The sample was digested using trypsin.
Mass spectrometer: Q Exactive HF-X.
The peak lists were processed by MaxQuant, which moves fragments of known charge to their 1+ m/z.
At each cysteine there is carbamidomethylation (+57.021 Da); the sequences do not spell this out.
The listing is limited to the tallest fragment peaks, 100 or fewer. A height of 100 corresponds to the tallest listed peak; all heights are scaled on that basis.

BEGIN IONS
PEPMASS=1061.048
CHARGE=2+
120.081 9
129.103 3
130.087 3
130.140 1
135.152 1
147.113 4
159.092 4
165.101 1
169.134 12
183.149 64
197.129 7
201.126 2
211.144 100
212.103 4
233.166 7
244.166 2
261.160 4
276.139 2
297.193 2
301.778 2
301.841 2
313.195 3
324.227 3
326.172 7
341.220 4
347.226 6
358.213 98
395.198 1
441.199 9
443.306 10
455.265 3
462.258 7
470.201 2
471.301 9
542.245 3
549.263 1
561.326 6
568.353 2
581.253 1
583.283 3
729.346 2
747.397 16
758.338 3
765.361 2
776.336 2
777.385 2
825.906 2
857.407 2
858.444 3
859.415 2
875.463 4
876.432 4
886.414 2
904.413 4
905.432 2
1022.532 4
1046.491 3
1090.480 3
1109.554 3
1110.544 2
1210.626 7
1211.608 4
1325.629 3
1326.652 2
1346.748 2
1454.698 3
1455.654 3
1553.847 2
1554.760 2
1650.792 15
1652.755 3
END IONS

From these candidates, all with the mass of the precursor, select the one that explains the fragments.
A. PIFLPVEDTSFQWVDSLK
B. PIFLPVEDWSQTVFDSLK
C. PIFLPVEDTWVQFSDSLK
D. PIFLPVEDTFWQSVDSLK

Answer: A
How many b and y ions does each candidate match? 18 for A, 13 for B, 14 for C and 15 for D.

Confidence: near certain
Peak assignments: 211.14 b2, 358.21 b3, 183.15 a2, 747.40 y6, 1650.79 y14, 169.13 int PV-CO, 443.31 a4, 441.20 int PVED, 120.08 F immonium, 471.30 b4, 233.17 int IF-CO, 326.17 int PVE, 462.26 y4, 1210.63 y10, 197.13 int PV, 347.23 y3, 561.33 y5, 261.16 int IF, 1022.53 y8, 875.46 y7, 147.11 y1, 159.09 W immonium, 129.10 y1-H2O, 1454.70 y12, 1325.63 y11, 1109.55 y9, 130.09 y1-NH3, 542.25 int PVEDT, 858.44 y7-NH3, 568.35 b5, 825.91 y14++, 777.39 y13++